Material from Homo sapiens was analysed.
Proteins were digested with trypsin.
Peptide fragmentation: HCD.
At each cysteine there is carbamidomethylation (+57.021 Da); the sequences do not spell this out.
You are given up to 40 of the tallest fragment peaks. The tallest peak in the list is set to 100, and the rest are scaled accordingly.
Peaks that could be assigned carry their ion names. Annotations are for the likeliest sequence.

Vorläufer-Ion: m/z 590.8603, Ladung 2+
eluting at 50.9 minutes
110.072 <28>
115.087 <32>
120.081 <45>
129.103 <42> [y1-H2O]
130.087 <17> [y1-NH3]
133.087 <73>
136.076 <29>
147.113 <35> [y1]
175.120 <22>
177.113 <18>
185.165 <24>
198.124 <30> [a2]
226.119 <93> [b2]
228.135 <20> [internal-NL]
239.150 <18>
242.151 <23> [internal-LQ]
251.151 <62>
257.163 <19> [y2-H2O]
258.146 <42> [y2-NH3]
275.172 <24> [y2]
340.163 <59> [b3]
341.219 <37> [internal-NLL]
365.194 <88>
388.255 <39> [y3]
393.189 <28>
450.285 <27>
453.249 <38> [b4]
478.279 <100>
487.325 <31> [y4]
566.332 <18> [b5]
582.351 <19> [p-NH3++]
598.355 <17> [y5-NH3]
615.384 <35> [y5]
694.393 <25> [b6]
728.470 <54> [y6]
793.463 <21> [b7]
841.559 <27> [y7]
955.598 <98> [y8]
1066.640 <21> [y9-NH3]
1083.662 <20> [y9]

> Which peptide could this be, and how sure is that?
PQNLLQVLQK [0.99]

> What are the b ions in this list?
b2, b3, b4, b5, b6 and b7.